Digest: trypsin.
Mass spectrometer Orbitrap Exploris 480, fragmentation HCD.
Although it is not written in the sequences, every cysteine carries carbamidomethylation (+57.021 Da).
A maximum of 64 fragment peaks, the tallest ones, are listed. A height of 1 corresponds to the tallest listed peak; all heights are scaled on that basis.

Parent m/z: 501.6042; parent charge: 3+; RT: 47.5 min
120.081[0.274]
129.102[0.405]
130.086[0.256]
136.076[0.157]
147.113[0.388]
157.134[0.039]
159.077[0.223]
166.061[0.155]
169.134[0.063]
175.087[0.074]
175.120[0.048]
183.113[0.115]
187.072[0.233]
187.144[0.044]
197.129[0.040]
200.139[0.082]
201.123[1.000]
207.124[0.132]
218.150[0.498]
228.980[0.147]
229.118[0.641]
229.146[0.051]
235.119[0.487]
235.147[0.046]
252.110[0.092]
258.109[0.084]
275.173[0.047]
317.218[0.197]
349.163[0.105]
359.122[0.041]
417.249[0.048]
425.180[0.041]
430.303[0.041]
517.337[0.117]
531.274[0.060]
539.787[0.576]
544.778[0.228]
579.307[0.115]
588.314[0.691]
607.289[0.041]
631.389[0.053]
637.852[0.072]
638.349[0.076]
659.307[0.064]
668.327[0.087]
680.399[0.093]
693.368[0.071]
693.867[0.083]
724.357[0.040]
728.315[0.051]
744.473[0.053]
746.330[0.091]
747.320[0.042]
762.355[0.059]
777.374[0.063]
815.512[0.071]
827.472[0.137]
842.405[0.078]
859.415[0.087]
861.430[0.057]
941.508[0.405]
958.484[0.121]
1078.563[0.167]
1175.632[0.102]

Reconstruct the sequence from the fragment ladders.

For the precursor at m/z 501.6042 in charge state 3+, the neutral mass is 1501.791 Da.

y series from the C-terminal end, starting value H2O + H+ (19.018):
y1 147.113: +128.095 = K
y2 218.150: +71.037 = A
y3 317.218: +99.068 = V
y4 430.303: +113.085 = L/I
y5 517.337: +87.034 = S
y6 680.399: +163.062 = Y
y7 827.472: +147.073 = F
y8 941.508: +114.036 = N
y9 1078.563: +137.055 = H
y10 1175.632: +97.069 = P
How far from the last y ion to MH+? 327.17 = a gap, not read here

These steps get as far as <327.17>PHNFYSLVAK, leaving the gaps open. L is written for L/I.

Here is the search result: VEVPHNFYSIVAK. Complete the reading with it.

- VEV: calculated 327.179, observed 327.17
Whole peptide: calculated 1501.793 Da, measured 1501.791.

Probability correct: 0.99
Labelled peaks:
147.113 y1
218.150 y2
317.218 y3
430.303 y4
517.337 y5
680.399 y6
827.472 y7
941.508 y8
1078.563 y9
539.787 y9++
1175.632 y10
588.314 y10++
637.852 y11++
229.118 b2
129.102 y1-H2O
130.086 y1-NH3
200.139 y2-H2O
531.274 y9-NH3++
579.307 y10-H2O++
693.368 y12-H2O++
659.307 b6-NH3
201.123 a2
169.134 int VP-CO
197.129 int VP
207.124 int PH-CO
235.119 int PH
252.110 int HN
349.163 int PHN
425.180 int NFY
746.330 int PHNFYS
120.081 imm F
136.076 imm Y
638.349 y11++ isotope
693.867 y12-H2O++ isotope